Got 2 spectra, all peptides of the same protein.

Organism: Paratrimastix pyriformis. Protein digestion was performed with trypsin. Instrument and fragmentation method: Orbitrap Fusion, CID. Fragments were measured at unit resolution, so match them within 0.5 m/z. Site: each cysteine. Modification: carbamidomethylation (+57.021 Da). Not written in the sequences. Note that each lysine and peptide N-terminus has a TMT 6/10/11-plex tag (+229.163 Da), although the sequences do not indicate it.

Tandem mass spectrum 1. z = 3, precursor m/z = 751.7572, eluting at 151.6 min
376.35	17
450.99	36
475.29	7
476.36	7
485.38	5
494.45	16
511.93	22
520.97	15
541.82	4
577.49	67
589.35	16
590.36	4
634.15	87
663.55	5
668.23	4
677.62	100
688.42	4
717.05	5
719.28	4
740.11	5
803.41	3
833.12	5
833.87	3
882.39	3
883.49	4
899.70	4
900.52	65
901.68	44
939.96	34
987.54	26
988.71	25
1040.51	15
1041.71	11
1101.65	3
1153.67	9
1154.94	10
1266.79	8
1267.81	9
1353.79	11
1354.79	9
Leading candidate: NFLDYSALLSPDVNVK
Confidence: 0.99
Identified fragments: y1 376.35, y6^2 450.99, y2 475.29, y7^2 494.45, b7^2 520.97, y8-18^2 541.82, b8^2 577.49, y3 589.35, y3 13C 590.36, b9^2 634.15, b10^2 677.62, y4 688.42, b11-18^2 717.05, b4 719.28, y5 803.41, b13^2 833.12, y6-17 883.49, y6 900.52, y6 13C 901.68, b15^2 939.96, y7 987.54, b7 1040.51, b8 1153.67, y10-17 1267.81, b10 or y11-18 1353.79

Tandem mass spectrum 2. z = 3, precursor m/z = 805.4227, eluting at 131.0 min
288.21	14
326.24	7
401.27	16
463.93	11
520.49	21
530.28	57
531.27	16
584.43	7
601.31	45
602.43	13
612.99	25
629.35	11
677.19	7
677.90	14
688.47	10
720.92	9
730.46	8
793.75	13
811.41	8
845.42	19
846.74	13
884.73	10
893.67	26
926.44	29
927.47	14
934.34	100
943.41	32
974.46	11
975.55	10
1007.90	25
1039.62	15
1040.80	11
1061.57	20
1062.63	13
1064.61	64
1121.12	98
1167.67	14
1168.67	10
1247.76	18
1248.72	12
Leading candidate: ELEPLDLQGESEDTVEIIR
Confidence: 0.99
Identified fragments: y2 288.21, y3 401.27, b6^2 463.93, b7^2 520.49, y4 530.28, b3 601.31, b3 13C 602.43, b9^2 612.99, y5 629.35, b10^2 677.19, y12^2 688.47, b11^2 720.92, y6 730.46, b5 811.41, y7 845.42, b14^2 893.67, b6 926.44, b6 13C 927.47, b15-18^2 934.34, b15^2 943.41, y8 974.46, b16^2 1007.90, b7 1039.62, b7 13C 1040.80, y9 1061.57, y9 13C 1062.63, b8 1167.67, b8 13C 1168.67

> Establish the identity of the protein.
ZZ-type domain-containing protein (PAPYR_6904, A0ABQ8UJT9).

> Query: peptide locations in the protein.
NFLDYSALLSPDVNVK (57-72), ELEPLDLQGESEDTVEIIR (171-189).

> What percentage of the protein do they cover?
They account for 35 of the protein's 727 residues (5%).